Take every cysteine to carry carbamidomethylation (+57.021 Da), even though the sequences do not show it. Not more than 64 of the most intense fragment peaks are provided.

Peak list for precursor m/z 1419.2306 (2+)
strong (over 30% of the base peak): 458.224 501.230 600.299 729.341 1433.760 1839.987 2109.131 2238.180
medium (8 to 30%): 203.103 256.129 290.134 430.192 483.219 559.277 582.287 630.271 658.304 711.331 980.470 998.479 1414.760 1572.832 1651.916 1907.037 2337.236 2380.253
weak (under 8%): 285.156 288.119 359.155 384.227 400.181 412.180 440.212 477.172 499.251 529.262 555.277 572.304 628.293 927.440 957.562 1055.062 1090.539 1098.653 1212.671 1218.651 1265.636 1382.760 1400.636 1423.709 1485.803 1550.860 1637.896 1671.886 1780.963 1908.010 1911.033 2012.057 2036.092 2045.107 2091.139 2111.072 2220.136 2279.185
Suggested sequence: TDAAAAVEPTAPAVSAPVKPTVSFTPASPS
Confidence: firm, 99%
Alternatives: none
Mods: none
Elemental formula: C126H201N31O43
Theoretical neutral mass: 2836.4495 Da
Explained intensity: 76%
Backbone bonds with an ion: 20 of 29
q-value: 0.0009
Measured neutral mass: 2836.447 Da
Residues whose order the peaks leave open: T1-A3, P12-A13, P17-V18, P20-V22, S23-F24, P26-A27, P29-S30
Matched peaks: 203.103 = y2, 256.129 = internal SAP, 285.156 = internal AAAA, 288.119 = b3, 290.134 = y3, 359.155 = b4, 412.180 = b5-H2O, 430.192 = b5, 440.212 = y5-H2O, 458.224 = y5, 483.219 = b6-H2O, 501.230 = b6, 559.277 = y6, 572.304 = a7, 582.287 = b7-H2O, 600.299 = b7, 711.331 = b8-H2O, 729.341 = b8, 927.440 = b10, 980.470 = b11-H2O, 998.479 = b11, 1055.062 = y22(2+), 1090.539 = y11, 1218.651 = y12, 1265.636 = b14, 1414.760 = y14, 1423.709 = b16, 1485.803 = y15, 1572.832 = y16, 1671.886 = y17, 1839.987 = y19, 1911.033 = y20, 2012.057 = y21, 2045.107 = b22, 2091.139 = y22-H2O, 2109.131 = y22, 2220.136 = y23-H2O, 2238.180 = y23, 2279.185 = b24, 2337.236 = y24, 2380.253 = b25

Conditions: Sample conditions: organism: Synechococcus; treatment: cyanophage infection. The proteins were cleaved with trypsin. Measured on Q Exactive (HCD).